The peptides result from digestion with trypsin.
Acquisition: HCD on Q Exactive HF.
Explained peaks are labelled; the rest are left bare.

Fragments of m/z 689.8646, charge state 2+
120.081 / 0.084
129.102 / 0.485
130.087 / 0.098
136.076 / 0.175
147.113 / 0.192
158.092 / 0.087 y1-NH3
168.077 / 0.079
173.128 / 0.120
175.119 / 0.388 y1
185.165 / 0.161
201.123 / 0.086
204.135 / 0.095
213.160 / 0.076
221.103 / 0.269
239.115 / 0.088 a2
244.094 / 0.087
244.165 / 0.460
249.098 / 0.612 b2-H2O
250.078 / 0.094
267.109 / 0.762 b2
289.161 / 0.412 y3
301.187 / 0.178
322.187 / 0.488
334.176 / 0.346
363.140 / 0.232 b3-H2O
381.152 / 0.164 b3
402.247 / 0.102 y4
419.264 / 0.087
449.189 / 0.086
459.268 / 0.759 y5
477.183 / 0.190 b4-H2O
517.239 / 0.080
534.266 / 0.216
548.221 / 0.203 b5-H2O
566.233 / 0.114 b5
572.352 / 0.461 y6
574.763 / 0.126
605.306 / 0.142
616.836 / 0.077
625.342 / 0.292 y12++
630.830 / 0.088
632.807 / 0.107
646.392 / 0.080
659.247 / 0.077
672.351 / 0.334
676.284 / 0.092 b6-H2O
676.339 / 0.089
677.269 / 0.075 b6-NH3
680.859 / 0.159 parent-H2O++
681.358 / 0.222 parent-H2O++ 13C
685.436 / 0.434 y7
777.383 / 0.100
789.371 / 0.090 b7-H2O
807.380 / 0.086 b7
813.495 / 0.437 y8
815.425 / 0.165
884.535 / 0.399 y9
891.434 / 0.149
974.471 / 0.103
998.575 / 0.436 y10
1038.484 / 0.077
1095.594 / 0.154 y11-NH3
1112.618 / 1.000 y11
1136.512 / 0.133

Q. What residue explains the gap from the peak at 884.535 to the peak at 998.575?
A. A difference of 114.040 is observed; it matches asparagine (N), residue mass 114.043.

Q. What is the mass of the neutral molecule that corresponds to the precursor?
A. With 1.00728 as the proton mass, (m/z − 1.00728) × 2 = 1377.715 Da.

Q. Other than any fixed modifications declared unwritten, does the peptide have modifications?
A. Negative.

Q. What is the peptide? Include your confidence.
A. EHNNAQLIGIGGR - 0.99

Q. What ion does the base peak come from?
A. m/z 1112.618 corresponds to y11, i.e. the last 11 residues (NNAQLIGIGGR), charge 1+.

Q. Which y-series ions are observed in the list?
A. y1, y3, y4, y5, y6, y7, y8, y9, y10, y11 and y12.

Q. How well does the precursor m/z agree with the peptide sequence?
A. From the calculated m/z, 689.8629, an error of +2.4 ppm follows.

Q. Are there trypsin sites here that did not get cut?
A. No.